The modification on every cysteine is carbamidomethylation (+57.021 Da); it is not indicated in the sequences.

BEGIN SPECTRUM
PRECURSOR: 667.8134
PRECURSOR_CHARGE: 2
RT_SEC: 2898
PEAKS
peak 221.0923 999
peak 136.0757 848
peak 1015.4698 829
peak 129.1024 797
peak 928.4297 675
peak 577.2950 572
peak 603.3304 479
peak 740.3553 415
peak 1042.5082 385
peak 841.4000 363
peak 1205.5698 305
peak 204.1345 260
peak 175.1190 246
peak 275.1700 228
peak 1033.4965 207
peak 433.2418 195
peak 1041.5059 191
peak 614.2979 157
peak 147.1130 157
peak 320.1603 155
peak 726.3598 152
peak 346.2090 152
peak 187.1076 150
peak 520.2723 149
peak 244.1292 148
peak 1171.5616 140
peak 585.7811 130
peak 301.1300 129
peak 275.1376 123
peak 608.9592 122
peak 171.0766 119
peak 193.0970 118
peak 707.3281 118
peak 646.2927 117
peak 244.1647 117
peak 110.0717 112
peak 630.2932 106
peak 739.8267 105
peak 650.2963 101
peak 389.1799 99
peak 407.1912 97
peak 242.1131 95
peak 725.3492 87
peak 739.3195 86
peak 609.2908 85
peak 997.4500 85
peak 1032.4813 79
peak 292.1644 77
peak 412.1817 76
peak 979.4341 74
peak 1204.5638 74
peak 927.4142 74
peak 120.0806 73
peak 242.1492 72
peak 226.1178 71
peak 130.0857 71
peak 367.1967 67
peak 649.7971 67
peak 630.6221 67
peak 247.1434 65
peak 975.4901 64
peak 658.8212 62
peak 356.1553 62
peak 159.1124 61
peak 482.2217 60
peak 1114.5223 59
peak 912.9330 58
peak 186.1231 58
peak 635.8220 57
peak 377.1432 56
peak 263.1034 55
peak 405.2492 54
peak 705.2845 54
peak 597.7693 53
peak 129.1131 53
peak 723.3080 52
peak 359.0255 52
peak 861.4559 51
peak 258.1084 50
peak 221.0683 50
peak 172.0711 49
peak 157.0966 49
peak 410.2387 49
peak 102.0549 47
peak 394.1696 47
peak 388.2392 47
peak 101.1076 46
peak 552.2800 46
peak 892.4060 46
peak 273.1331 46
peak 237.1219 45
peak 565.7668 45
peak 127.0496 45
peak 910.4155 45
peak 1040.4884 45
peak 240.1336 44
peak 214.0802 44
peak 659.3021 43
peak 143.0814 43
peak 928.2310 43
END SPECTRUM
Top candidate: YGVSSTYGSSAAGK
Assignment confidence: high
Modifications: none; Error: -2.1 ppm; Matched intensity: 56%; Bond coverage: 13 of 13; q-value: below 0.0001; Protein: F-actin-capping protein subunit alpha (DPMN_121042, A0A9D4GM09); Location: 135-148; Observed mass: 1333.612 Da; Order not fixed by the main ion series: none
Peak assignments: 147.11 [y1], 204.13 [y2], 275.17 [y3], 346.21 [y4], 433.24 [y5], 520.27 [y6], 577.30 [y7], 740.36 [y8], 841.40 [y9], 928.43 [y10], 1015.47 [y11], 1171.56 [y13], 221.09 [b2], 320.16 [b3], 407.19 [b4], 129.10 [y1-H2O], 130.09 [y1-NH3], 186.12 [y2-H2O], 187.11 [y2-NH3], 910.42 [y10-H2O], 997.45 [y11-H2O], 389.18 [b4-H2O], 193.10 [a2], 292.16 [a3], 659.30 [precursor-NH3++], 143.08 [internal-AA], 157.10 [internal-GV], 226.12 [internal-GVS-H2O], 244.13 [internal-GVS], 101.11 [immonium K], 136.08 [immonium Y]

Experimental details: The material is from Dreissena rostriformis bugensis. Experimental condition: material: digestive gland. The digestion used trypsin. Instrument = Q Exactive HF-X.